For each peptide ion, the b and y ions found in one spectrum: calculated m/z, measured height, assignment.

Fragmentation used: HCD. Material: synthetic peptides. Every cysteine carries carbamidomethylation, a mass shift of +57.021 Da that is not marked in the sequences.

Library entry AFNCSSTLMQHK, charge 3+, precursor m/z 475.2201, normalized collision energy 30
147.113 72 y1
219.113 64 b2
284.172 36 y2
379.205 10 y6²⁺
412.230 20 y3
466.237 36 y8²⁺
543.271 100 y4
546.252 55 y9²⁺
603.274 89 y10²⁺
656.355 55 y5
676.808 14 y11²⁺
757.403 41 y6
844.435 62 y7
931.467 82 y8

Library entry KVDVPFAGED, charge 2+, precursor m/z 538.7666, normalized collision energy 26
134.045 29 y1
228.171 3 b2
263.087 12 y2
270.163 1 b5²⁺
320.109 19 y3
343.198 8 b3
343.697 3 b6²⁺
379.216 15 b7²⁺
391.146 17 y4
407.727 11 b8²⁺
442.266 79 b4
472.248 8 b9²⁺
538.214 5 y5
539.319 10 b5
635.267 100 y6
686.387 39 b6
734.336 4 y7
757.424 60 b7
814.446 52 b8
943.488 24 b9

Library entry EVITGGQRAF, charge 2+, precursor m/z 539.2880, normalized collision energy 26
166.086 4 y1
229.118 45 b2
237.123 2 y2
289.656 1 y5²⁺
318.167 1 y6²⁺
342.202 13 b3
368.690 18 y7²⁺
393.224 4 y3
421.230 1 b8²⁺
425.233 36 y8²⁺
443.250 6 b4
456.749 1 b9²⁺
474.767 1 y9²⁺
500.271 2 b5
521.283 10 y4
557.293 1 b6
578.305 16 y5
635.326 71 y6
736.374 100 y7
841.453 1 b8
849.458 43 y8
912.490 1 b9
948.526 1 y9

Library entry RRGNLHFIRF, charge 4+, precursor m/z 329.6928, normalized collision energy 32
157.108 5 b2²⁺
166.086 6 y1
185.619 6 b3²⁺
242.641 54 b4²⁺
245.477 3 b6³⁺
291.674 4 y4²⁺
299.183 23 b5²⁺
322.187 28 y2
360.203 7 y5²⁺
367.712 37 b6²⁺
435.271 100 y3
441.246 8 b7²⁺
484.274 7 b4
580.328 9 y9²⁺
582.340 54 y4
597.358 13 b5
719.399 5 y5